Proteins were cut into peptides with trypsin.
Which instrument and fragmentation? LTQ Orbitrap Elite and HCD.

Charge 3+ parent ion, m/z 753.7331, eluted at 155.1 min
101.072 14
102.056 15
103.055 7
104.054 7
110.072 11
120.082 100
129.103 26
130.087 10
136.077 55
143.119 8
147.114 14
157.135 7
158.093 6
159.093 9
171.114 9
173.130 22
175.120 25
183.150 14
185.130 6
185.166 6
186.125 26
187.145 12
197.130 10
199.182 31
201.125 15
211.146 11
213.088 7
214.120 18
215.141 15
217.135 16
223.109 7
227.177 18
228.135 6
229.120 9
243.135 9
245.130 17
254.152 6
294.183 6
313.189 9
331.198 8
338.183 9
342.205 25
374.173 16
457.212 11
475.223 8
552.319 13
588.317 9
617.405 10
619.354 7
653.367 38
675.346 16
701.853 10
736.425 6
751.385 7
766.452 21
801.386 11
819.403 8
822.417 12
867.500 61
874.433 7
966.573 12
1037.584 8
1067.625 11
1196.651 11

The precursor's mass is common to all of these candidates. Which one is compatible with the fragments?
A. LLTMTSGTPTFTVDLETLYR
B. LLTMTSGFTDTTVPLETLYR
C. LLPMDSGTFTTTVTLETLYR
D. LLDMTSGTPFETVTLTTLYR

Answer: D
The counts of b and y ions that match are 4 for A, 4 for B, 5 for C and 12 for D.

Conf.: strong
Explained peaks:
mz,ion
102.056,immonium E
104.054,immonium M
120.082,immonium F
136.077,immonium Y
158.093,y1-NH3
173.130,int TV-CO
175.120,y1
187.145,int TL-CO
197.130,int TL-H2O
199.182,a2
201.125,int TV
215.141,int TL
217.135,int PF-CO
227.177,b2
229.120,int LD
245.130,int PF
338.183,y2
342.205,b3
374.173,int PFE
475.223,int TPFE
552.319,y4
653.367,y5
766.452,y6
801.386,b8-H2O
819.403,b8
867.500,y7
966.573,y8
1067.625,y9
1196.651,y10